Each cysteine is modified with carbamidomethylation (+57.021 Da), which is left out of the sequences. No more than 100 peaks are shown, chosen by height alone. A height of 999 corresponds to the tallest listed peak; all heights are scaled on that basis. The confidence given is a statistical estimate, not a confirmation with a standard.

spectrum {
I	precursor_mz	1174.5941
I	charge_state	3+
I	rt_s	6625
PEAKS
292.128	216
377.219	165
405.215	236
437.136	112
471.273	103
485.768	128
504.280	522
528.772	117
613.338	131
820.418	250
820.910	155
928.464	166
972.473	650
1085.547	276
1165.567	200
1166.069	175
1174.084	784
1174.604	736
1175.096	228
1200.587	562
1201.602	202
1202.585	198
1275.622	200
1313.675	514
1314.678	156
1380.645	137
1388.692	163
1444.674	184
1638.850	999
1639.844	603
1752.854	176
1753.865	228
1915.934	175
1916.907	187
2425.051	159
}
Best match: SFGLVIQQVFDNGSIYNPEVLDITEETLHSR picked at isotope +1
ID confidence: 0.80
Could also be: SFGLVIQQVFDN[Deamidated]GSIYNPEVLDITEETLHSR, probability 0.10; something else, probability 0.10
From protein: Large ribosomal subunit protein uL10 (RPLP0, P05388)
Taxon: Homo sapiens
Measured neutral mass: 3520.760 Da (M+1 peak)
Annotated peaks, taking the likeliest candidate: y14 (1638.850), y8 (972.473), y14 isotope (1639.844), y10 (1200.587), b5 (504.280), y11 (1313.675), y9 (1085.547), b4 (405.215), y15 isotope (1753.865), b3 (292.128), y15 (1752.854), y16 (1915.934), a4 (377.219), y24²⁺ (1388.692), y11 isotope (1314.678), y5 (613.338)

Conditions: Organism(s): Homo sapiens. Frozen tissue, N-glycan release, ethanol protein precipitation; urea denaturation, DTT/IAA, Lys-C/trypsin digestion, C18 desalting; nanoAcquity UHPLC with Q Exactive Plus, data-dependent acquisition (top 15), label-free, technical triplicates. Experimental condition: material: lung tissue; clinical group: lung adenocarcinoma tumor; method: nanoLC-MS/MS, Q Exactive Plus, data-dependent, label-free. Peptide fragmentation: HCD.